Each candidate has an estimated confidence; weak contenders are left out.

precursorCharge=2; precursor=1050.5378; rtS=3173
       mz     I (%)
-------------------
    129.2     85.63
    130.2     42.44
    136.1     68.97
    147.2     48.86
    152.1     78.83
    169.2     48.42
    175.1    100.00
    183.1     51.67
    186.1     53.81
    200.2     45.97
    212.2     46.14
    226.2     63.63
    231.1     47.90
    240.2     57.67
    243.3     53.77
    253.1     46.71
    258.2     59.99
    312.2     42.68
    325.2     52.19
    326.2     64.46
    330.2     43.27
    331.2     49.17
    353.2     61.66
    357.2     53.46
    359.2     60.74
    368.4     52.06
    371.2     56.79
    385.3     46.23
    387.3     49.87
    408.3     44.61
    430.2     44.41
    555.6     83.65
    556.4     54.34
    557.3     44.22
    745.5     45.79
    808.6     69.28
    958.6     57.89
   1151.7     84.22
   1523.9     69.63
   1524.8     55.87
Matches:
1) VMQAFPGAFPNAEVVGNPVR (fairly confident, 90%)
Molecular formula: C95H146N26O26S | Monoisotopic mass: 2099.0622 Da | Matched intensity: 28% | Bond coverage: 7 of 19 | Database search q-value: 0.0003 | Measured neutral mass: 2099.061 Da | Order not fixed by the main ion series: V1-M2, P6-F9, P10-N17, P18-V19
Identified fragments: 175.1: y1 | 231.1: b2 | 331.2: a3 | 353.2: y3-H2O | 359.2: b3 | 371.2: y3 | 430.2: b4 | 1151.7: y11 | 1523.9: y15 | 1524.8: y15 M+1

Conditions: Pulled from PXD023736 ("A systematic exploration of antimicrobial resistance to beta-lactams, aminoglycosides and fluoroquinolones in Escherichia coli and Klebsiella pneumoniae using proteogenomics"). Organism: Escherichia coli. Recorded for this sample: material: cell pellet; medium: Mueller-Hinton II broth; time: overnight culture. Protease for the digest: trypsin. Precursors were fragmented using HCD; instrument: Orbitrap Fusion Lumos. MS2 resolution: low (0.5 m/z tolerance).